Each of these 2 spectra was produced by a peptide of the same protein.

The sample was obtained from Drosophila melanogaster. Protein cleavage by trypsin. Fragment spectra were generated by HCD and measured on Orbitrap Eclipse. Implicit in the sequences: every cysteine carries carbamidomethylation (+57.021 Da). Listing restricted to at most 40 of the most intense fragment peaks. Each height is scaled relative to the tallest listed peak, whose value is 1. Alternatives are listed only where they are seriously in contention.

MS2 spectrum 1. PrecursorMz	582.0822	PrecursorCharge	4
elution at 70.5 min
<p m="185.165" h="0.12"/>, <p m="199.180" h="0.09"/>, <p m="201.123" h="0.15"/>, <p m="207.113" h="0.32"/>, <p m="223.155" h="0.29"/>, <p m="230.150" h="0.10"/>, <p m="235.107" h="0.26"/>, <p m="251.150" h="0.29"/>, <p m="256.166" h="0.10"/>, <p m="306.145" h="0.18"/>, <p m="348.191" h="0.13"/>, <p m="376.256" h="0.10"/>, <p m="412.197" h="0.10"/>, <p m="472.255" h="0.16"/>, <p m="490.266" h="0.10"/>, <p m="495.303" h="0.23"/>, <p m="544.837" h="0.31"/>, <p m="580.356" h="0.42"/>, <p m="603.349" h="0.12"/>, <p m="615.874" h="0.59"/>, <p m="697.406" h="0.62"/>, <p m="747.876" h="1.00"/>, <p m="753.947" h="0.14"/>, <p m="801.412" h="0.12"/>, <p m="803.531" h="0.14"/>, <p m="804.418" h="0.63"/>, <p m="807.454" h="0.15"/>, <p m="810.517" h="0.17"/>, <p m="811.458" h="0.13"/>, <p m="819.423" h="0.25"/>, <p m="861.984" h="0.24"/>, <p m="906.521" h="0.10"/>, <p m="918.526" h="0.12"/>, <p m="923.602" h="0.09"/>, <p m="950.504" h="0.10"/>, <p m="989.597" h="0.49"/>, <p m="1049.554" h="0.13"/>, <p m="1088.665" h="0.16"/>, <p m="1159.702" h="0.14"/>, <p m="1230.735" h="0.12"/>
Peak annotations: 201.123 internal LS | 207.113 internal SF-CO | 230.150 internal TK | 235.107 internal SF | 256.166 b3 | 306.145 internal YAA | 348.191 internal LSF | 376.256 y3 | 472.255 b5-H2O | 490.266 b5 | 495.303 y9²⁺ | 544.837 y10²⁺ | 580.356 y11²⁺ | 603.349 b6 | 615.874 y12²⁺ | 697.406 y13²⁺ | 753.947 y14²⁺ | 801.412 b8-H2O | 803.531 y7 | 811.458 y15²⁺ | 819.423 b8 | 861.984 y16²⁺ | 918.526 y17²⁺ | 989.597 y9 | 1088.665 y10 | 1159.702 y11 | 1230.735 y12
Peptide: AALSFLTDIYAAVGETKVVTKK - 0.99

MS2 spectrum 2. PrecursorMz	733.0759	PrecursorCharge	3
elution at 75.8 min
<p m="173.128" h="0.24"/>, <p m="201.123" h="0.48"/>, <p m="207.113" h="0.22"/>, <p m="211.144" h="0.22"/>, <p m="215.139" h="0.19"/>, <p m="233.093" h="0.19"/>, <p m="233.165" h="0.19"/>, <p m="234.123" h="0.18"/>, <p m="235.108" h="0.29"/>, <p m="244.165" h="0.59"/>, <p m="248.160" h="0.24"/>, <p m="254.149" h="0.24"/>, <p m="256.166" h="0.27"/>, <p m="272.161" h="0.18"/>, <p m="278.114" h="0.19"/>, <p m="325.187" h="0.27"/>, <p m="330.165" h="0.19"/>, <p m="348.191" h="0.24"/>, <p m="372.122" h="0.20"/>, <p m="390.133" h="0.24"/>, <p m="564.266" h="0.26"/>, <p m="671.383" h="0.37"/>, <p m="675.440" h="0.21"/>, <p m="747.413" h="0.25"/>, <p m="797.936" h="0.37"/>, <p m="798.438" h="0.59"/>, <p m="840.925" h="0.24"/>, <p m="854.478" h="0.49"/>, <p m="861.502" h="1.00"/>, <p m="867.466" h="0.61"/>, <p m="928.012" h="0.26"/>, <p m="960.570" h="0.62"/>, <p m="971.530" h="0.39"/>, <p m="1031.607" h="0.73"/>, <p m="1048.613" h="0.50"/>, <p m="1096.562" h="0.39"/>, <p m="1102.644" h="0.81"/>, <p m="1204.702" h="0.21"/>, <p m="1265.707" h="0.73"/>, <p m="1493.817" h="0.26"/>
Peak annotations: 173.128 internal LS-CO | 201.123 internal LS | 207.113 internal SF-CO | 215.139 y4-NH3²⁺ | 235.108 internal SF | 248.160 y2 | 254.149 internal ALS-H2O | 256.166 b3 | 272.161 internal ALS | 325.187 b4-H2O | 330.165 internal LTD | 348.191 internal LSF | 675.440 y6 | 747.413 y14²⁺ | 797.936 y15²⁺ | 798.438 y15²⁺ isotope | 854.478 y16²⁺ | 861.502 y8 | 928.012 y17²⁺ | 960.570 y9 | 971.530 y18²⁺ | 1031.607 y10 | 1102.644 y11 | 1265.707 y12 | 1493.817 y14
Peptide: AALSFLTDIYAAVGETKVVTK - 0.99

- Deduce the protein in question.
  UDP-glucose:glycoprotein glucosyltransferase (Uggt, Q09332).